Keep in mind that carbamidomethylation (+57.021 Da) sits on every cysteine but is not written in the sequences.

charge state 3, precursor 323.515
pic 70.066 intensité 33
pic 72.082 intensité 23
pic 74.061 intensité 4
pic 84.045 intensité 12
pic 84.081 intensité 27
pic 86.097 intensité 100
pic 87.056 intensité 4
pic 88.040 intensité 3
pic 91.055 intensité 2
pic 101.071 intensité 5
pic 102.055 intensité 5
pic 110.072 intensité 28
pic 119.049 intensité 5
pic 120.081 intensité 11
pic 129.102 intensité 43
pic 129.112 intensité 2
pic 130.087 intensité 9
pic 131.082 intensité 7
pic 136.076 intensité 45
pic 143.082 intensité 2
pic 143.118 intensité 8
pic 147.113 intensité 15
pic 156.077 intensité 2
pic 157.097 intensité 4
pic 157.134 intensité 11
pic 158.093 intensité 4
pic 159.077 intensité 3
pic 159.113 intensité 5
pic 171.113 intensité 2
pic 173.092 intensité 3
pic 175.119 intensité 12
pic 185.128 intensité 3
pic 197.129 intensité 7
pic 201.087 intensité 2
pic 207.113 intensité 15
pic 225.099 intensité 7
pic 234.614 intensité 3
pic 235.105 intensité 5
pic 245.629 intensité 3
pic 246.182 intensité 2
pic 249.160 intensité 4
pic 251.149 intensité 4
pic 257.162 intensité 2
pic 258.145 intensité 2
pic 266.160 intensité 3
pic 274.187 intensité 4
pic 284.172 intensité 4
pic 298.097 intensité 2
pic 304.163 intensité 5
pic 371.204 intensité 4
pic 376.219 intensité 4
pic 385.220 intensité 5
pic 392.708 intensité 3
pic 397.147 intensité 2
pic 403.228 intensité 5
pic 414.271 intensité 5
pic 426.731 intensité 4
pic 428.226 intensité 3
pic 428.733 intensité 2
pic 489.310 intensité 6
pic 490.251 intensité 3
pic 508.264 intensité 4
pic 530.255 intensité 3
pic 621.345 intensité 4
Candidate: LAYLHSHK
Est. probability: 99%
Modifications: none
Molecular formula: C45H69N13O11
Calculated mass: 967.5240 Da
Share of listed intensity explained: 61%
Protein's organism: Mus musculus
Observed mass: 967.523 Da
Order not shown by the fragments: none
Annotated peaks: 147.113: y(1) | 74.061: y(1)++ | 284.172: y(2) | 371.204: y(3) | 508.264: y(4) | 621.345: y(5) | 392.708: y(6)++ | 428.226: y(7)++ | 185.128: b(2) | 129.102: y(1)-H2O | 130.087: y(1)-NH3 | 266.160: y(2)-H2O | 490.251: y(4)-H2O | 245.629: y(4)-H2O++ | 157.134: a(2) | 207.113: internal AY-CO | 225.099: internal HS | 235.105: internal AY | 251.149: internal LH | 84.081: Imm-K-NH3 | 86.097: Imm-L/I | 110.072: Imm-H | 136.076: Imm-Y

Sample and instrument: Derived from Mus musculus. Sample conditions: strain: 4T1; tumor type: breast cancer; extract: membrane-enriched fraction. Cleaved with trypsin. Which instrument and fragmentation? Q Exactive and HCD.